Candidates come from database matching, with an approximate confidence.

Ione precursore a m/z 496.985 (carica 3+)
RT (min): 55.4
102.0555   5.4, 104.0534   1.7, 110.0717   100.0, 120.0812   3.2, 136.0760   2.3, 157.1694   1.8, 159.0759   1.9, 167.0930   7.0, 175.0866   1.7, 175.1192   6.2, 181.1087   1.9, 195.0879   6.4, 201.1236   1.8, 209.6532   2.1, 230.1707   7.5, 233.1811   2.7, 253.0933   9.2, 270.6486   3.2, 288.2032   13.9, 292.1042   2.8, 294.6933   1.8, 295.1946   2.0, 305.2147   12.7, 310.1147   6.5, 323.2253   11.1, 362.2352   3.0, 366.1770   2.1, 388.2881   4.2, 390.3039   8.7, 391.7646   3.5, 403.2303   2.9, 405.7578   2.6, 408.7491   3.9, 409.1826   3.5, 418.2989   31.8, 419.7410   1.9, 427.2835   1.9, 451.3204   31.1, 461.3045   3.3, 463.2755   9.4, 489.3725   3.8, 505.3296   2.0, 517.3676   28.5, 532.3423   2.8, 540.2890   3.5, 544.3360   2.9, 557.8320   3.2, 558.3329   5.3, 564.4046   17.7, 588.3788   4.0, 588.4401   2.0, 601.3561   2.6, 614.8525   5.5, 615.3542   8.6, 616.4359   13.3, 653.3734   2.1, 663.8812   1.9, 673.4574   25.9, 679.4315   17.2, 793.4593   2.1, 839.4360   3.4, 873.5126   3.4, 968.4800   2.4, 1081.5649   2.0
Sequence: [TMTpro]-LVVGHDLK[TMTpro], 99%
Intensity explained: 70%; Bonds covered: 7 of 7; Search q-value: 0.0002; From protein: Interferon-stimulated gene 20 kDa protein (ISG20, Q96AZ6); Species: Homo sapiens; Residues whose order the peaks leave open: none
Fragment assignments:
* 451.3204 = y(1)
* 564.4046 = y(2)
* 679.4315 = y(3)
* 408.7491 = y(4) 2+
* 873.5126 = y(5)
* 418.2989 = b(1)
* 517.3676 = b(2)
* 616.4359 = b(3)
* 673.4574 = b(4)
* 405.7578 = b(5) 2+
* 463.2755 = b(6) 2+
* 390.3039 = a(1)
* 489.3725 = a(2)
* 588.4401 = a(3)
* 167.0930 = int. GH-CO
* 195.0879 = int. GH
* 253.0933 = int. HD
* 310.1147 = int. GHD
* 366.1770 = int. HDL
* 409.1826 = int. VGHD
* 110.0717 = H immonium
* 305.2147 = tag ion

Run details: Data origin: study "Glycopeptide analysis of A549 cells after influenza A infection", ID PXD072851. Digestion was done with trypsin. The data were collected using HCD fragmentation.